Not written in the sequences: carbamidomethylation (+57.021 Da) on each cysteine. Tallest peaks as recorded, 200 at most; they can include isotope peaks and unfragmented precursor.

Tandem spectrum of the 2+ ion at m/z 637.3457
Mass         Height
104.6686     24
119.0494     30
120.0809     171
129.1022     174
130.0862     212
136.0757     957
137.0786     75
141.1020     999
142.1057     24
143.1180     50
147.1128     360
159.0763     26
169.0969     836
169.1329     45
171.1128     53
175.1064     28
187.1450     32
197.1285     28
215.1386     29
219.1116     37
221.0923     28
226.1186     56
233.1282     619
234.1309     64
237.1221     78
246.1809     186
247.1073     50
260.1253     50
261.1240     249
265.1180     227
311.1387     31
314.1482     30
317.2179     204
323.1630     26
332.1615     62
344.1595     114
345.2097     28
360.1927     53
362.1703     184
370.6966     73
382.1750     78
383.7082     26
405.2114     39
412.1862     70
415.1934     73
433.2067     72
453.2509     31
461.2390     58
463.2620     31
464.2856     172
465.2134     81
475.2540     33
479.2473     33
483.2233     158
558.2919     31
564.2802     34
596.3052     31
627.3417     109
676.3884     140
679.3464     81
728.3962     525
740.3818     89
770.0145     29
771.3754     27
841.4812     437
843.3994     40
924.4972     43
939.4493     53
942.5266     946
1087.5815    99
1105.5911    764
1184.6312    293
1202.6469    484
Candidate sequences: {"APYTLTYFAVK": "99%"}
Chemical formula: C63H92N12O16
Mass error: +1.1 ppm
Backbone bonds with an ion: 9 of 10
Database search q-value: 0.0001
Source protein: Glutathione S-transferase (gstp1.2, Q9DDU5)
Neutral mass: 1272.677 Da
Order not fixed by the main ion series: T6-Y7
What each peak is:
mz,ion
147.1128,y1
246.1809,y2
317.2179,y3
464.2856,y4
728.3962,y6
841.4812,y7
942.5266,y8
1105.5911,y9
1202.6469,y10
169.0969,b2
332.1615,b3
433.2067,b4
129.1022,y1-18
130.0862,y1-17
1087.5815,y9-18
1184.6312,y10-18
314.1482,b3-18
415.1934,b4-18
141.1020,a2
405.2114,a4
143.1180,internal AV-28
171.1128,internal AV
187.1450,internal TL-28
197.1285,internal TL-18
215.1386,internal TL
219.1116,internal FA
233.1282,internal PY-28
237.1221,internal YT-28
247.1073,internal YT-18
261.1240,internal PY
265.1180,internal YT
311.1387,internal YF
344.1595,internal PYT-18
362.1703,internal PYT
382.1750,internal YFA
412.1862,internal TYF
475.2540,internal PYTL
479.2473,internal YTLT
483.2233,internal TYFA
120.0809,Imm-F
136.0757,Imm-Y
137.0786,Imm-Y iso1
142.1057,a2 iso1
234.1309,internal PY-28 iso1

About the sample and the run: The material is from Danio rerio. Experimental condition: material: larval heads. enzyme=trypsin. Spectra were acquired on Q Exactive. Processing: isotope clusters collapsed and converted to charge 1; other peaks left as measured.